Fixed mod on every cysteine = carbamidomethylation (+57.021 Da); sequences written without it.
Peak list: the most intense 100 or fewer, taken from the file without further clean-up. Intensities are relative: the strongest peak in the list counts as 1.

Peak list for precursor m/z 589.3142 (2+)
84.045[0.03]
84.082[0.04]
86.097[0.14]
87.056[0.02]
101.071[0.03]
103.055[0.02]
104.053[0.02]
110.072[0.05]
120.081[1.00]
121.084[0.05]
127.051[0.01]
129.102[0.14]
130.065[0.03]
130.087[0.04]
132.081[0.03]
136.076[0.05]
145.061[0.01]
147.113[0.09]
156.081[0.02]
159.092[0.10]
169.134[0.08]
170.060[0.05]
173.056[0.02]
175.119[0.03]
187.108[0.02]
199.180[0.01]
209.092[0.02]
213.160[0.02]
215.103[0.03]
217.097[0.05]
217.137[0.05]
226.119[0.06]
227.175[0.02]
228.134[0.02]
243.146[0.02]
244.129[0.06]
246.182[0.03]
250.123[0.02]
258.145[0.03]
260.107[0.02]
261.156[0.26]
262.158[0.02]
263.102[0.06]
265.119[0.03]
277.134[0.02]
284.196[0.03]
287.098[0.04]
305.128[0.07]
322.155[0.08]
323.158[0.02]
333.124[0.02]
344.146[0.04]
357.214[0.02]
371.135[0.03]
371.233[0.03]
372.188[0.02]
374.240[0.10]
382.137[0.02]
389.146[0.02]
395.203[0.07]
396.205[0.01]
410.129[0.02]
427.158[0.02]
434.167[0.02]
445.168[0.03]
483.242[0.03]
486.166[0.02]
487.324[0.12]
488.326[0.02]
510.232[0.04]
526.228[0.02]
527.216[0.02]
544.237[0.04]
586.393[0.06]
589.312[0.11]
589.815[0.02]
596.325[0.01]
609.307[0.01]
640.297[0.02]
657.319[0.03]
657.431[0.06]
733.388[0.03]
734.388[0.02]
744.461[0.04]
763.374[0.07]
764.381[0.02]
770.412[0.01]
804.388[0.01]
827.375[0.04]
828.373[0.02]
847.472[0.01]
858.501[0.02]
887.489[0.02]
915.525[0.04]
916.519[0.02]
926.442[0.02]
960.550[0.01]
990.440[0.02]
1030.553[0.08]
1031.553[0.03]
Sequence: FDGNSAVLINK
Match probability: 0.99
Modifications: none
Monoisotopic mass: 1176.6139 Da
Intensity explained: 60%
Protein's organism: Myxococcus xanthus
Neutral mass: 1176.614 Da
Peak identities:
- Imm-K-NH3, 84.082
- Imm-L/I, 86.097
- Imm-N, 87.056
- Imm-F, 120.081
- Imm-F 13C, 121.084
- y1-H2O+, 129.102
- y1-NH3+, 130.087
- int DG-CO, 145.061
- y1+, 147.113
- int DG, 173.056
- int LI-CO, 199.180
- int VL, 213.160
- int LI, 227.175
- int IN, 228.134
- y2-H2O+, 243.146
- y2-NH3+, 244.129
- int SAV, 258.145
- y2+, 261.156
- y2+ 13C, 262.158
- b2+, 263.102
- int AVL, 284.196
- int DGN, 287.098
- y3-NH3+, 357.214
- int NSAV, 372.188
- y3+, 374.240
- b4+, 434.167
- y4+, 487.324
- y4+ 13C, 488.326
- y5+, 586.393
- p++, 589.312
- p++ 13C, 589.815
- y6+, 657.431
- y7+, 744.461
- b8+, 804.388
- y8+, 858.501
- y9+, 915.525
- y10+, 1030.553
- y10+ 13C, 1031.553

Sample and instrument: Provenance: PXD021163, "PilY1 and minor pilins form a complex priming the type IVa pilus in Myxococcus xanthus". In terms of species, the sample is from Myxococcus xanthus DK 1622. Sample conditions: strain: DK1622 derivative. Enzyme used for proteolysis: trypsin. MS used: Q Exactive.